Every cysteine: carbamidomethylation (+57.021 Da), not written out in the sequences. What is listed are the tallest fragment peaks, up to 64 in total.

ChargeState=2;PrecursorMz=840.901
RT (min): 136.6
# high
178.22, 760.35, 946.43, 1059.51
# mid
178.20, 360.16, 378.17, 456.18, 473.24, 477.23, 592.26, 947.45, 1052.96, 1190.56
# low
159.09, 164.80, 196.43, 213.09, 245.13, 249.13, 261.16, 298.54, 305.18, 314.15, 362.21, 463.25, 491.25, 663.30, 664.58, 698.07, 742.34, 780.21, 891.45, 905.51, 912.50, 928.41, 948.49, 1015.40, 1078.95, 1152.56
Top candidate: ETFLMLWPADGDASK
Assignment confidence: 99%
Modifications: none
Elemental formula: C76H113N17O24S
Theoretical neutral mass: 1679.7865 Da
Intensity explained: 69%
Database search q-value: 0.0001
Precursor neutral mass: 1679.787 Da
Residues whose order the peaks leave open: E1-F3, G11-D12, A13-K15
What each peak is: 305.18 (y3); 477.23 (y5); 592.26 (y6); 663.30 (y7); 760.35 (y8); 946.43 (y9); 1059.51 (y10); 1190.56 (y11); 378.17 (b3); 491.25 (b4); 742.34 (y8-H2O); 928.41 (y9-H2O); 213.09 (b2-H2O); 360.16 (b3-H2O); 473.24 (b4-H2O); 463.25 (a4); 245.13 (LM internal); 249.13 (TF internal); 261.16 (FL internal); 362.21 (TFL internal); 456.18 (PADGD internal); 159.09 (W immonium)

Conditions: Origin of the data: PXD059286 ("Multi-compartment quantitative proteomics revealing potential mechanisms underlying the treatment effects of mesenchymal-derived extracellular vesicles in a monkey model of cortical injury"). The sample was prepared from Macaca mulatta. Conditions of this sample: material: depleted plasma; health: cortical injury of primary motor cortex; time: 14 days after injury (before second infusion). Proteins were digested with trypsin. Recorded with HCD fragmentation (instrument: Orbitrap Fusion Lumos).